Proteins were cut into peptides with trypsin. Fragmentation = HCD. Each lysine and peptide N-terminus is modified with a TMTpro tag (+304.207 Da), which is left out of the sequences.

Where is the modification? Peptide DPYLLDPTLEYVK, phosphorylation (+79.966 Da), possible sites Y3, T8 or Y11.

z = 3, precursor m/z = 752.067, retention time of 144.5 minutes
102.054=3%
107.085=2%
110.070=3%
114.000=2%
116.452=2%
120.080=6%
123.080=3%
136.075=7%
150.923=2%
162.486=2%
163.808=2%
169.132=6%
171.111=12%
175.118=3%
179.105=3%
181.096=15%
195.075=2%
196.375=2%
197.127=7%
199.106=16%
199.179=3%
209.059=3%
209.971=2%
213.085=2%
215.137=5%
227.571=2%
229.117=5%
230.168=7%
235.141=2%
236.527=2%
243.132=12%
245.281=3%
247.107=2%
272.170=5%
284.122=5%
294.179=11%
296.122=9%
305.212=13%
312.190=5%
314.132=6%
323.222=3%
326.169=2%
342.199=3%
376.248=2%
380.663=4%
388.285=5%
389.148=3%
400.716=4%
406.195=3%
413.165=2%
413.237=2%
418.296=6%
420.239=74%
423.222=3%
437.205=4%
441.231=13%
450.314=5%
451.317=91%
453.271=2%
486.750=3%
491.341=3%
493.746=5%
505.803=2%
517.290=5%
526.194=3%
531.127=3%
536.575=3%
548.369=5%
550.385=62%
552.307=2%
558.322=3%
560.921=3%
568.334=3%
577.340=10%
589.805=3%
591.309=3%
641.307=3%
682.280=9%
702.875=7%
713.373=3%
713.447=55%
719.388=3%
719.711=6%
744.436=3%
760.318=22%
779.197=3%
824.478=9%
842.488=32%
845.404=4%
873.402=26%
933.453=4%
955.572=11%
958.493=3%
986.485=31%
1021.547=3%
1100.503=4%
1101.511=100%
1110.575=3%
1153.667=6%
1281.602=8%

The modification is located at Y3, i.e. DPY[Phospho]LLDPTLEYVK. Modification at Y3 explains b4 at 873.402, b5 at 986.485 and b6 at 1101.511; modification at T8 does not. The ions y3 at 713.447, y4 at 842.488 and b6 at 1101.511 fit Y3 and not Y11.

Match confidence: 0.99
Peak annotations:
m/z 102.054: immonium E
m/z 136.075: immonium Y
m/z 171.111: internal-PT-CO
m/z 181.096: internal-PT-H2O
m/z 197.127: internal-TL-H2O
m/z 199.106: internal-PT
m/z 213.085: internal-DP
m/z 215.137: internal-TL
m/z 229.117: internal-LD
m/z 243.132: internal-LE
m/z 294.179: internal-PTL-H2O
m/z 296.122: internal-DPT-H2O
m/z 305.212: intact tag
m/z 312.190: internal-PTL
m/z 314.132: internal-DPT
m/z 326.169: internal-LDP
m/z 342.199: internal-LLD
m/z 406.195: internal-LEY
m/z 413.237: y4-NH3 2+
m/z 420.239: b1
m/z 441.231: internal-PTLE
m/z 451.317: y1
m/z 517.290: b2
m/z 550.385: y2
m/z 568.334: y7-H2O 2+
m/z 577.340: y7 2+
m/z 682.280: internal-PY[Phospho]LLD
m/z 713.447: y3
m/z 760.318: b3
m/z 824.478: y4-H2O
m/z 842.488: y4
m/z 845.404: a4
m/z 873.402: b4
m/z 955.572: y5
m/z 958.493: a5
m/z 986.485: b5
m/z 1101.511: b6
m/z 1153.667: y7
m/z 1281.602: b8-H2O